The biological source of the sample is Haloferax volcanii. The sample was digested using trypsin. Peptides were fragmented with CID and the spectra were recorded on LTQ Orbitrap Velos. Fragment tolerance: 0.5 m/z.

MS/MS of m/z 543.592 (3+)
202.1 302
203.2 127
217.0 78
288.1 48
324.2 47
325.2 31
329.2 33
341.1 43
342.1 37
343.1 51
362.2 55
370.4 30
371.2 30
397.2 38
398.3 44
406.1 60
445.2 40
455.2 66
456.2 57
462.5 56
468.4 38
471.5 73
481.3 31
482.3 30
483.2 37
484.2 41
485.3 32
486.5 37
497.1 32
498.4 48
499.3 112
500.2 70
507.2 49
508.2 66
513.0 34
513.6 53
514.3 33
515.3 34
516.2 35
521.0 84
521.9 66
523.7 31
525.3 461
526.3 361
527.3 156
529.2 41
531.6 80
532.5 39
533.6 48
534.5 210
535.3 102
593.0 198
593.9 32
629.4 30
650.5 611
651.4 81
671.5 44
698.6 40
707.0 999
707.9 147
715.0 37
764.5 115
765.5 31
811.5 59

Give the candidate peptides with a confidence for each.
TDIDMEALHGEELR, firm, 99%

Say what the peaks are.
707.0 (y12^2); 650.5 (y11^2); 593.0 (y10^2); 764.5 (y13^2); 217.0 (b2); 288.1 (y2)

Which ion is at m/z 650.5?
It is y11^2 at m/z 650.5: the last 11 residues (DMEALHGEELR), charge 2+.